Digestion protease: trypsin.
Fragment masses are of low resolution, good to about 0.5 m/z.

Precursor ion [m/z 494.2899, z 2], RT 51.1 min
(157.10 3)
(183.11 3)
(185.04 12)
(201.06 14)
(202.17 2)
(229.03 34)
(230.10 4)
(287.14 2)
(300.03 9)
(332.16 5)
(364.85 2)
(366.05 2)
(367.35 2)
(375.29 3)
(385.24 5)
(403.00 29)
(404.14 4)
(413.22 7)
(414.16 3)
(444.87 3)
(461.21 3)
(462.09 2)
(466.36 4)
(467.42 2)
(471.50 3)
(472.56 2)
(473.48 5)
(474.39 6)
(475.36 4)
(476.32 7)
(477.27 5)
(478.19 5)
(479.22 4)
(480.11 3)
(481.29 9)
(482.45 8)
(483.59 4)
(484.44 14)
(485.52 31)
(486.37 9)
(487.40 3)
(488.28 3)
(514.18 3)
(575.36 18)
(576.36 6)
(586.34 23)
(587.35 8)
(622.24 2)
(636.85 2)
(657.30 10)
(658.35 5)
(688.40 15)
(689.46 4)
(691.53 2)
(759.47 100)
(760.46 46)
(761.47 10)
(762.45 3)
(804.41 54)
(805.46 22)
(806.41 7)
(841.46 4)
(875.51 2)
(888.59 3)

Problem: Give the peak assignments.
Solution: a2+ 201.06 | b2+ 229.03 | b3+ 300.03 | a4+ 385.24 | b4+ 413.22 | b4+ M+1 414.16 | precursor-H2O++ 485.52 | b5+ 514.18 | y5+ 575.36 | y5+ M+1 576.36 | y6+ 688.40 | y6+ M+1 689.46 | y7+ 759.47 | y7+ M+1 760.46 | b8+ 841.46

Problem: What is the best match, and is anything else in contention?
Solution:
1. VEALTEVVK (99%)

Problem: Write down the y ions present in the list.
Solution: y5, y6 and y7.

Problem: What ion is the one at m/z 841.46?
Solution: mz=841.46; ion=b8+; description=the first 8 residues (VEALTEVV), charge 1+

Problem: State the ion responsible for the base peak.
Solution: The identity of the m/z 759.47 peak is y7+: the last 7 residues (ALTEVVK), charge 1+.